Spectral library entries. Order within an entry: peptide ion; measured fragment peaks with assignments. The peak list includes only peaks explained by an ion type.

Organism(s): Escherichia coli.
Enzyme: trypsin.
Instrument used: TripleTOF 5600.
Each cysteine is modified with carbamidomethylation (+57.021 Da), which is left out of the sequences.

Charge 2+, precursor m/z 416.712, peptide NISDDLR
175.120 | 2 y(1)
200.137 | 47 a(2)
201.126 | 1 IS internal
211.106 | 1 b(2)-NH3
228.132 | 19 b(2)
271.179 | 2 y(2)-NH3
288.203 | 26 y(2)
315.172 | 2 b(3)
359.694 | 2 y(6)²⁺
403.235 | 6 y(3)
407.716 | 1 p-H2O²⁺
408.204 | 3 p-NH3²⁺
518.260 | 5 y(4)
587.291 | 2 y(5)-H2O
588.274 | 3 y(5)-NH3
605.298 | 100 y(5)
718.380 | 3 y(6)
Probability correct: 0.99